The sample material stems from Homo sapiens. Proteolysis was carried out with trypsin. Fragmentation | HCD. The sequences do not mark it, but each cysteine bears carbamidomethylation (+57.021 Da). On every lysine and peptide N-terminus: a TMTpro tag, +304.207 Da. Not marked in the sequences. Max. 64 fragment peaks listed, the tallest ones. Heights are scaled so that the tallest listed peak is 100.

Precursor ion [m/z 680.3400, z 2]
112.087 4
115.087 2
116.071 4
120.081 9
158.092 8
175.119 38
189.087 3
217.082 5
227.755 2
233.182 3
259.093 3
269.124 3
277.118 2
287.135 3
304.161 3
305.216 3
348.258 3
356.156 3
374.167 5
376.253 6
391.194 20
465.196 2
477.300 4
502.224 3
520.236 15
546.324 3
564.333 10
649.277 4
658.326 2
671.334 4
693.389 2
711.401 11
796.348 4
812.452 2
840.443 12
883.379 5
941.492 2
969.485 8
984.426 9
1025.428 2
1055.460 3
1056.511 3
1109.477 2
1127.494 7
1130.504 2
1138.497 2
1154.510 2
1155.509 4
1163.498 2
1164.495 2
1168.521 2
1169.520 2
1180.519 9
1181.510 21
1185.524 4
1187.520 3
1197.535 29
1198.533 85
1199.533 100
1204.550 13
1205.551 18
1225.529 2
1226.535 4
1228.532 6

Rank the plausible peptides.
- ATSFEESER (99%)

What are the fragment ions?
  175.12 y1
  304.16 y2
  391.19 y3
  520.24 y4
  649.28 y5
  796.35 y6
  883.38 y7
  984.43 y8
  376.25 b1
  477.30 b2
  564.33 b3
  711.40 b4
  840.44 b5
  969.49 b6
  1056.51 b7
  158.09 y1-NH3
  287.14 y2-NH3
  374.17 y3-NH3
  502.22 y4-H2O
  546.32 b3-H2O
  693.39 b4-H2O
  348.26 a1
  812.45 a5
  941.49 a6
  671.33 p-H2O^2+
  465.20 internal-TSFE
  112.09 imm R-NH3
  120.08 imm F
  305.22 intact tag

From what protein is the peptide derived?
Rho GTPase-activating protein 29 (ARHGAP29, Q52LW3), residues 947 to 955.

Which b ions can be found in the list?
b1, b2, b3, b4, b5, b6 and b7.

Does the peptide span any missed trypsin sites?
No missed cleavages.

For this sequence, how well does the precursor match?
m/z (calc) = 680.3392; error = +1.2 ppm.